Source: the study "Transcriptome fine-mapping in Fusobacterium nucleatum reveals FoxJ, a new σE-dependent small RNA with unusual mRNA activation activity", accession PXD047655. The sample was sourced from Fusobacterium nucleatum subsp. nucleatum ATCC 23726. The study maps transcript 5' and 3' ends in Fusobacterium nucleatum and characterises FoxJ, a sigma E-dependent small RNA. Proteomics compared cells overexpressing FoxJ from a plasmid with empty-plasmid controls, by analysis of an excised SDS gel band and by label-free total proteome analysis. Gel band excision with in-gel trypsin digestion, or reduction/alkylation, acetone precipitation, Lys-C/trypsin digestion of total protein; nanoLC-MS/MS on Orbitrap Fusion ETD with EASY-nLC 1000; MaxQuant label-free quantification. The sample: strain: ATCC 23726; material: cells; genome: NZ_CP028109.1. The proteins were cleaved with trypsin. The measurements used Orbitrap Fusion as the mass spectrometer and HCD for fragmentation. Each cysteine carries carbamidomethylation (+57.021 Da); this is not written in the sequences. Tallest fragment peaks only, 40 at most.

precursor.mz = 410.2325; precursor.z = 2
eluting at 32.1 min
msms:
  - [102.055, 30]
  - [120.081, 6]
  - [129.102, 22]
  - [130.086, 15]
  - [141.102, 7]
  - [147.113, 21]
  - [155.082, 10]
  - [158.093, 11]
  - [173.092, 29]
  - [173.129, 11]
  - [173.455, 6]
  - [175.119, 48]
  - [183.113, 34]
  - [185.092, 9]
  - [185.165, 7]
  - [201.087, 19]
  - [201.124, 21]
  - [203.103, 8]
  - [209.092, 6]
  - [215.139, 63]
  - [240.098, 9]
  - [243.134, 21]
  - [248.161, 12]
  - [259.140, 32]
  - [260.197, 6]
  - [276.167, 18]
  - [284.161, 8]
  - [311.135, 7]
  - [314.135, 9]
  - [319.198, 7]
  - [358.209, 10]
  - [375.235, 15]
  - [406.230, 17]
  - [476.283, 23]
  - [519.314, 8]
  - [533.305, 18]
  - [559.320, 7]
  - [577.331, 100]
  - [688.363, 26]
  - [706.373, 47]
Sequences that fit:
1) IETTVTR, 0.99
Mods: none; Monoisotopic mass: 818.4498 Da; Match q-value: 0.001; From protein: Large ribosomal subunit protein bL17 (rplQ, Q8RE45)
Annotated peaks: 577.331: y5, 215.139: a2, 175.119: y1, 706.373: y6, 183.113: TV-H2O internal, 259.140: y2-NH3, 102.055: Imm-E, 688.363: y6-H2O, 476.283: y4, 201.124: TV internal, 243.134: b2, 276.167: y2, 375.235: y3, 158.093: y1-NH3, 173.129: TV-CO internal, 358.209: y3-NH3, 185.092: TT-H2O internal, 203.103: TT internal, 559.320: y5-H2O